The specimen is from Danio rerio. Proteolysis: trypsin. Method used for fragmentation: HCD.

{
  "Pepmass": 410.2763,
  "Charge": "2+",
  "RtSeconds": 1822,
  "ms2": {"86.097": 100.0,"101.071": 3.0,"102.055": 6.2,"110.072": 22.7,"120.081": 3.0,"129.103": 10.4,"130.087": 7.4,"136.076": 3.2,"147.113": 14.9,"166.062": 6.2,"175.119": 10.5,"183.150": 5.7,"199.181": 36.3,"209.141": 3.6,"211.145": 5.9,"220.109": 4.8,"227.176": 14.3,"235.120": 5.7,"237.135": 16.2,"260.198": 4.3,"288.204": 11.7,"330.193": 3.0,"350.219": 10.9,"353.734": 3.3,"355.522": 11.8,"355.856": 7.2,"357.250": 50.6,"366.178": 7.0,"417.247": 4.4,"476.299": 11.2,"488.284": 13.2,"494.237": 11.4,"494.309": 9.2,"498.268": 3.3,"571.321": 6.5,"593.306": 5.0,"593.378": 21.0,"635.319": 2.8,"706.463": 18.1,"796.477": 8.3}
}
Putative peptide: LLVHPLK, very strong, 99%
Modifications: none | Chemical formula: C40H70N10O8 | Mass error: +0.3 ppm | Explained intensity: 74% | Bond coverage: 6 of 6 | Order taken from the database: none
Interpreted peaks:
| m/z | ion |
|---|---|
| 86.097 | Imm-L/I |
| 110.072 | Imm-H |
| 129.103 | y1-H2O+ |
| 130.087 | y1-NH3+ |
| 147.113 | y1+ |
| 183.150 | internal-PL-CO |
| 199.181 | a2+ |
| 209.141 | internal-VH-CO |
| 211.145 | internal-PL |
| 227.176 | b2+ |
| 235.120 | internal-HP |
| 237.135 | internal-VH |
| 260.198 | y2+ |
| 350.219 | internal-LVH |
| 353.734 | y6++ |
| 357.250 | y3+ |
| 476.299 | y4-H2O+ |
| 494.309 | y4+ |
| 593.378 | y5+ |
| 706.463 | y6+ |